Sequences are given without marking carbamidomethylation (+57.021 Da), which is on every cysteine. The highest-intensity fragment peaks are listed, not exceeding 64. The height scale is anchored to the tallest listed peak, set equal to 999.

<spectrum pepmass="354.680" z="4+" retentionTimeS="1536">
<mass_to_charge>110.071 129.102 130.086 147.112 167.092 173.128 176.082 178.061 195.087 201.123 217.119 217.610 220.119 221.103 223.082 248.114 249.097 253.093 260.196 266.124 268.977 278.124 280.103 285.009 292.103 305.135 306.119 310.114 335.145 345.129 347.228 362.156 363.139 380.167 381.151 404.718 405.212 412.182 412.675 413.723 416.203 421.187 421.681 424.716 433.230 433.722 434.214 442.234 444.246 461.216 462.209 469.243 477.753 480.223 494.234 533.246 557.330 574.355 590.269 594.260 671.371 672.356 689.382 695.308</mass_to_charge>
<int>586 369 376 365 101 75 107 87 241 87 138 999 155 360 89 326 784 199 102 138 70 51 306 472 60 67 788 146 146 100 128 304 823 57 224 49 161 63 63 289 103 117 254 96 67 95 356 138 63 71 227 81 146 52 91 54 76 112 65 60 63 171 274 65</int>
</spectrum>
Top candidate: [-17.0265]-QHGGVAGHDLNSLK [99%]
PTMs: cyclisation to pyroglutamate on the N-terminus
Molecular formula: C60H94N20O20
Theoretical neutral mass: 1414.6953 Da
Source protein: Protein FAM200C (FAM200C, Q8IZ13)
Measured neutral mass: 1414.691 Da
Order not shown by the fragments: Q1-H2, L10-N11
Fragment ions: 110.071 = imm. H, 129.102 = y1-H2O+, 130.086 = y1-NH3+, 147.112 = y1+, 167.092 = internal HG-CO, 173.128 = internal SL-CO, 195.087 = internal HG, 201.123 = internal SL, 221.103 = a2+, 249.097 = b2+, 253.093 = internal HD, 260.196 = y2+, 266.124 = internal AGH, 278.124 = a3+, 306.119 = b3+, 310.114 = internal GHD, 335.145 = a4+, 345.129 = b4-H2O+, 347.228 = y3+, 363.139 = b4+, 381.151 = internal AGHD, 404.718 = y7-H2O++, 405.212 = y7-NH3++, 412.675 = b9-H2O++, 413.723 = y7++, 421.681 = b9++, 433.230 = y8-H2O++, 433.722 = y8-NH3++, 434.214 = a5+, 442.234 = y8++, 444.246 = y4-NH3+, 462.209 = b5+, 469.243 = y9-NH3++, 477.753 = y9++, 533.246 = b6+, 557.330 = y5-NH3+, 574.355 = y5+, 590.269 = b7+, 671.371 = y6-H2O+, 672.356 = y6-NH3+, 689.382 = y6+

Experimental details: Sampled organism(s): Homo sapiens. Digested with trypsin. Method used for fragmentation: HCD.